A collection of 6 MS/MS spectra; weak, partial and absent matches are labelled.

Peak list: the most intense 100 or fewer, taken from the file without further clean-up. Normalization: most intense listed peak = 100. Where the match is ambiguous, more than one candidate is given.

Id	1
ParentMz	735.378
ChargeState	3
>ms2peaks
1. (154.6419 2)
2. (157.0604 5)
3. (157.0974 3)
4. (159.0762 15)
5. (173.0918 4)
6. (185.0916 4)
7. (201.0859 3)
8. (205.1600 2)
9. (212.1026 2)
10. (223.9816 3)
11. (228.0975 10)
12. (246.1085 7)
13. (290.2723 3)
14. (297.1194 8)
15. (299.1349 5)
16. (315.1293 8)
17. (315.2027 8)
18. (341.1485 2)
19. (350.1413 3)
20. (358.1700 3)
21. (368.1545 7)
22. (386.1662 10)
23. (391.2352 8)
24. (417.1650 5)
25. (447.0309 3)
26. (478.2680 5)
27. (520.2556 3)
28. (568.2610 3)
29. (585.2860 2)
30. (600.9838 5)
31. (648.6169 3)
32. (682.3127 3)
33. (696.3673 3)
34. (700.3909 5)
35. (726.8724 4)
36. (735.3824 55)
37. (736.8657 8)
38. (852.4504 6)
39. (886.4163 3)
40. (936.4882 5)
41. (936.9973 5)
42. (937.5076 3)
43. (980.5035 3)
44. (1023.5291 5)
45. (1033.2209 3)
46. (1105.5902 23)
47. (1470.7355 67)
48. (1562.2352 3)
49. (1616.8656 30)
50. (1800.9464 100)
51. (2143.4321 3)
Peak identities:
391.2352	y3 +PFK
478.2680	y4 +S
1105.5902	y10
1616.8656	y15
852.4504	y16^2 +S
1800.9464	y17 +P
936.4882	y18^2 +A
1023.5291	y20^2 +SS
159.0762	b2 +SA
246.1085	b3 +S
228.0975	b3-H2O
315.1293	b4-H2O
386.1662	b5-H2O
735.3824	precursor^3
157.0974	int(PS-CO)
185.0916	int(PS)
315.2027	int(KVS)
936.9973	y18^2+i
Interpretation: SASSAPSPSQAKPSSEKVSPFK
Match probability: 0.90
Could also be: none

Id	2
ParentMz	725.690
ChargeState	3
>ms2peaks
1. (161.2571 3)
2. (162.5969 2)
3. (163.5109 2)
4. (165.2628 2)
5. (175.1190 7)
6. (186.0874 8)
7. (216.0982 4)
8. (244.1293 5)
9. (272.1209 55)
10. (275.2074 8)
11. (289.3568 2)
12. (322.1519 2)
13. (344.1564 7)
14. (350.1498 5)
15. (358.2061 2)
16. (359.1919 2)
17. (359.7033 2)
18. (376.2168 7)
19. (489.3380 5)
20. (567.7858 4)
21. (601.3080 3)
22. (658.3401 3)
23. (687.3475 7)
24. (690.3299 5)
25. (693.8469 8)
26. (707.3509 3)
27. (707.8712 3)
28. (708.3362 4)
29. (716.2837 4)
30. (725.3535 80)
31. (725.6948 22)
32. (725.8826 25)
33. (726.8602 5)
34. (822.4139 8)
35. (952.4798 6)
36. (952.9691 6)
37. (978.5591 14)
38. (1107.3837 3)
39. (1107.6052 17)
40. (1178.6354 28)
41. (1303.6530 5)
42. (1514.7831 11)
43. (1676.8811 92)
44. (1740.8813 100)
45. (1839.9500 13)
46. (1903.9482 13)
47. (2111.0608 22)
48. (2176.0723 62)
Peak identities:
175.1190	y1 +R
322.1519	y2 +M(ox)
601.3080	y11^2
658.3401	y12^2 +N
693.8469	y13^2 +A
1514.7831	y14 +K
822.4139	y15^2 +E
1740.8813	y16 +P
1903.9482	y17 +Y
952.4798	y17^2
687.3475	y19^3 +GV
272.1209	b3 +DGV
707.3509	b13^2
1676.8811	y16-CH4SO
1839.9500	y17-CH4SO
244.1293	a3
725.6948	precursor^3
Interpretation: DGVYPEKANPGREGVGLNM(ox)R
Match probability: 0.99
Could also be: none

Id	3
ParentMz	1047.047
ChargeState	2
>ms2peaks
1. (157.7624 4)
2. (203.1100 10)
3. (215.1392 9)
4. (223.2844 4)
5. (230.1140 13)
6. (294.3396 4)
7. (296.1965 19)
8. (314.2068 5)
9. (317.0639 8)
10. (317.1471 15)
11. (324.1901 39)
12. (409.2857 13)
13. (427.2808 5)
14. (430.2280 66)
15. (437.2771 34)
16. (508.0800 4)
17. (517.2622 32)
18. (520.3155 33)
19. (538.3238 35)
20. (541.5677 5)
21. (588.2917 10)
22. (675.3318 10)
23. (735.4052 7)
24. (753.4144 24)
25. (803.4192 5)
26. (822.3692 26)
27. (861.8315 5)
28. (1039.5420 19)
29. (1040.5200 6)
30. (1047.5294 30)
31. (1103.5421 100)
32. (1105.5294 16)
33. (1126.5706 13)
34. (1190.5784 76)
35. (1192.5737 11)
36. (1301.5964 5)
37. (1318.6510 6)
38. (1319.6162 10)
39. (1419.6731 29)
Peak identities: nothing assigned
Interpretation: no peptide assigned

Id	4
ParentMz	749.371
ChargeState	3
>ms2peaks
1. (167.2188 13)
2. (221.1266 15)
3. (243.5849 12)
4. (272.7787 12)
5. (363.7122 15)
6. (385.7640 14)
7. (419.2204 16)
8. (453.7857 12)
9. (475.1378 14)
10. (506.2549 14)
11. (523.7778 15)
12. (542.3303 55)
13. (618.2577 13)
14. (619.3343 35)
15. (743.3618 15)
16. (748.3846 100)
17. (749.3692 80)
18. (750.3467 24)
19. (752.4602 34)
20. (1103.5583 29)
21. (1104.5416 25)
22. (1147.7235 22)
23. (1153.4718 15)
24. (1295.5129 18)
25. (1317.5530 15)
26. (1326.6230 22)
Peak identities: nothing assigned
Interpretation: unidentified

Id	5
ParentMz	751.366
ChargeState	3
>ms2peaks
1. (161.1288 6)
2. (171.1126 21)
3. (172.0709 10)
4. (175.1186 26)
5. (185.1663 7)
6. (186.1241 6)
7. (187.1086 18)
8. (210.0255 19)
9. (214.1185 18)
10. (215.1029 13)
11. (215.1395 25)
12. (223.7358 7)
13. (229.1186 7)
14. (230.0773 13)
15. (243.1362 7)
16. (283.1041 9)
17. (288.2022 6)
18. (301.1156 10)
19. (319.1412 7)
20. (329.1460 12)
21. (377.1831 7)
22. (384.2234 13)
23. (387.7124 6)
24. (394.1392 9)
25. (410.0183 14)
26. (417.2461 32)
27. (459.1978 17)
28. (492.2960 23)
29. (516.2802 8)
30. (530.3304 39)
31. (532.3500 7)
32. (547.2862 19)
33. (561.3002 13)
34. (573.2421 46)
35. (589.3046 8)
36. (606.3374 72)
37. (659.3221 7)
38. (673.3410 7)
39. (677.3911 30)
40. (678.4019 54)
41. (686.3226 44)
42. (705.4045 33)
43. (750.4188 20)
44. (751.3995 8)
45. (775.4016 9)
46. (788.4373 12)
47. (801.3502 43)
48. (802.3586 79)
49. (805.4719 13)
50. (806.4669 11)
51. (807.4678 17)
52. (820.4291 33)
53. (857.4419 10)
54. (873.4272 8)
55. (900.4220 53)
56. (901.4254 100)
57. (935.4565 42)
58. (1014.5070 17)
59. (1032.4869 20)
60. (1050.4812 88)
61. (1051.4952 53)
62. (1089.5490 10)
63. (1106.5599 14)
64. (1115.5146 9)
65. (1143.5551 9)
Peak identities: nothing assigned
Interpretation: unidentified

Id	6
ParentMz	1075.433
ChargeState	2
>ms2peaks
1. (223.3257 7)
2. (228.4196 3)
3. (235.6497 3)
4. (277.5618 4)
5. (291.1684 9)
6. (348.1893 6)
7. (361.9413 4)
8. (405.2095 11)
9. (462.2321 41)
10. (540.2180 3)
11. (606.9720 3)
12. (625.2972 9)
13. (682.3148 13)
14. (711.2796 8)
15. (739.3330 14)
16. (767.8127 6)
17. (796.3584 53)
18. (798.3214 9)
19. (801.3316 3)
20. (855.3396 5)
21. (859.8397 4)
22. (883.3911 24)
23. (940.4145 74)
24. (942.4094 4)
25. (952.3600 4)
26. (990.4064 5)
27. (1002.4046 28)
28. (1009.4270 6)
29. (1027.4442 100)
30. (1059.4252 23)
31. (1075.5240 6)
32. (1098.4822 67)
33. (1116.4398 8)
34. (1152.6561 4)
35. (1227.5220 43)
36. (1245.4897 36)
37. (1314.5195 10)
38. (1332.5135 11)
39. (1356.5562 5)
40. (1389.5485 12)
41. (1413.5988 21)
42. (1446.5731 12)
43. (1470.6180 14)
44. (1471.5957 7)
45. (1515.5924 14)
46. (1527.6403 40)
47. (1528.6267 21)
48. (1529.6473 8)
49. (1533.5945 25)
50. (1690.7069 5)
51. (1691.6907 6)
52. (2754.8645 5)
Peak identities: nothing assigned
Interpretation: unknown

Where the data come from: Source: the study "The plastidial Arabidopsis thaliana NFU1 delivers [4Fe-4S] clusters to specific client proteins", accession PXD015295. The sample material stems from Arabidopsis thaliana. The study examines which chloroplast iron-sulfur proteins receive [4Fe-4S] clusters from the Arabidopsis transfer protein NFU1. Sample conditions: material: seedlings; time: 14 days; extract: anti-GFP co-immunoprecipitate. The protease used was trypsin. Acquisition was done on Q Exactive. Charge deconvolution was applied to those fragments whose charge was readable.